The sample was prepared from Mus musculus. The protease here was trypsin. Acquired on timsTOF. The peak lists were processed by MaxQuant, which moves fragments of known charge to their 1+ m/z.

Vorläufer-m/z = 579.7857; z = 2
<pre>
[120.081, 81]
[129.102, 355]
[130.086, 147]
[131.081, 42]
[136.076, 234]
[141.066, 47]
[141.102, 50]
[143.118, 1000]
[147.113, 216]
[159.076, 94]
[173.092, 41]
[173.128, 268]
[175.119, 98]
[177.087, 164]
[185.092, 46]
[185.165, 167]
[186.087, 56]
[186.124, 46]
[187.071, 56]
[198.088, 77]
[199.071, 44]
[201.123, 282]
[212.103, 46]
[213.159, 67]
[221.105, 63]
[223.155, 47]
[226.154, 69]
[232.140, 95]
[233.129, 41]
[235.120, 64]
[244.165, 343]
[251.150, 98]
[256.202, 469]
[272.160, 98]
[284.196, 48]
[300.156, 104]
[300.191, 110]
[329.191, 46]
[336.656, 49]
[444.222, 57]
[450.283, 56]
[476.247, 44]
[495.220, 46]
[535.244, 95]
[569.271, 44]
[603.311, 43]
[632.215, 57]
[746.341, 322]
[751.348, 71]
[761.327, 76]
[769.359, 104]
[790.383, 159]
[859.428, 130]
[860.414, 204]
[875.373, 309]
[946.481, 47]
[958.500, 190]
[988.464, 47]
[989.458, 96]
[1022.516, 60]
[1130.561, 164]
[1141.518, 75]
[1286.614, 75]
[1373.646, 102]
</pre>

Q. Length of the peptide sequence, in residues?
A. It has 10 residues.

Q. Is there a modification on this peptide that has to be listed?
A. Yes. To report: carbamidomethylation on the N-terminus.

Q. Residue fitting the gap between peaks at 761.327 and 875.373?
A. That is a gap of 114.046, so it matches asparagine (N) (residue mass 114.043).

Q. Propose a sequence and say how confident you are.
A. [+57.0215]-IINADSEDPK
Estimated probability: 0.85
Also possible: none

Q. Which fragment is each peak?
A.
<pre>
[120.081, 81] [?]
[129.102, 355] [y1-H2O]
[130.086, 147] [y1-NH3]
[131.081, 42] [?]
[136.076, 234] [?]
[141.066, 47] [?]
[141.102, 50] [?]
[143.118, 1000] [a1]
[147.113, 216] [y1]
[159.076, 94] [?]
[173.092, 41] [?]
[173.128, 268] [?]
[175.119, 98] [?]
[177.087, 164] [?]
[185.092, 46] [?]
[185.165, 167] [?]
[186.087, 56] [?]
[186.124, 46] [?]
[187.071, 56] [?]
[198.088, 77] [?]
[199.071, 44] [?]
[201.123, 282] [?]
[212.103, 46] [?]
[213.159, 67] [?]
[221.105, 63] [?]
[223.155, 47] [?]
[226.154, 69] [y2-H2O]
[232.140, 95] [?]
[233.129, 41] [?]
[235.120, 64] [?]
[244.165, 343] [y2]
[251.150, 98] [?]
[256.202, 469] [a2]
[272.160, 98] [?]
[284.196, 48] [b2]
[300.156, 104] [?]
[300.191, 110] [?]
[329.191, 46] [?]
[336.656, 49] [?]
[444.222, 57] [?]
[450.283, 56] [?]
[476.247, 44] [?]
[495.220, 46] [?]
[535.244, 95] [?]
[569.271, 44] [?]
[603.311, 43] [?]
[632.215, 57] [?]
[746.341, 322] [?]
[751.348, 71] [?]
[761.327, 76] [y7]
[769.359, 104] [?]
[790.383, 159] [?]
[859.428, 130] [?]
[860.414, 204] [?]
[875.373, 309] [y8]
[946.481, 47] [?]
[958.500, 190] [?]
[988.464, 47] [y9]
[989.458, 96] [?]
[1022.516, 60] [?]
[1130.561, 164] [?]
[1141.518, 75] [?]
[1286.614, 75] [?]
[1373.646, 102] [?]
</pre>

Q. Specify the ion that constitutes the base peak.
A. The annotation at m/z 143.118 is a1, which stands for the first residue (I), charge 1+, minus CO.

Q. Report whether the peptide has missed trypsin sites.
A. Zero missed sites.

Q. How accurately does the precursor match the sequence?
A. Computed m/z 579.7855, giving +0.4 ppm error.

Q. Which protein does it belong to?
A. 26S proteasome regulatory subunit 7 (Psmc2, P46471), residues 101 to 110.